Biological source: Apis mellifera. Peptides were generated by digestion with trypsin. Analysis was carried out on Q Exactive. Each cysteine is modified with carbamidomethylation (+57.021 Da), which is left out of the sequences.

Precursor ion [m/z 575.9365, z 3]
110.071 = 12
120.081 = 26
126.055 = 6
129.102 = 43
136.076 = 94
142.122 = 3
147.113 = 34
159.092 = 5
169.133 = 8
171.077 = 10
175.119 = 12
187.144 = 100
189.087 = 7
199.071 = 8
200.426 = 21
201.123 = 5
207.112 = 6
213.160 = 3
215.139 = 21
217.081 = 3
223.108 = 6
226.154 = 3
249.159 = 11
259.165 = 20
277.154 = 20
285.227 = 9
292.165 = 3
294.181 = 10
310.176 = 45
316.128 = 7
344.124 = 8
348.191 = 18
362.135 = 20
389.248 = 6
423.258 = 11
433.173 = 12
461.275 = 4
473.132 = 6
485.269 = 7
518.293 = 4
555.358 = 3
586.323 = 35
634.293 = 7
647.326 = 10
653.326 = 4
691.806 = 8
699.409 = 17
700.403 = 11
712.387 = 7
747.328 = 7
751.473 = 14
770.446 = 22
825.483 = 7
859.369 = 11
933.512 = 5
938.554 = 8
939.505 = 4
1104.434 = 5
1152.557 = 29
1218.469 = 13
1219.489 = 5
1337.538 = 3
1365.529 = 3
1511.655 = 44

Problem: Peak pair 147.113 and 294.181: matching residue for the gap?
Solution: Between the peaks lies a gap of 147.068, matching phenylalanine (F), for which the residue mass is 147.068.

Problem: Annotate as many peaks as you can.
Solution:
147.113,y1
294.181,y2
653.326,y6
1152.557,y10
634.293,y11²⁺
691.806,y12²⁺
1511.655,y13
215.139,b2
129.102,y1-H2O
277.154,y2-NH3
747.328,y13-H2O²⁺
187.144,a2
120.081,F immonium

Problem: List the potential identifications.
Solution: TLEDDLRDDTSGNFK [near certain]

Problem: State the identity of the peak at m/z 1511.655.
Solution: The identity of the m/z 1511.655 peak is y13: the last 13 residues (EDDLRDDTSGNFK), charge 1+.

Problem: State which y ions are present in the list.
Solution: y1, y2, y6, y10, y11, y12 and y13.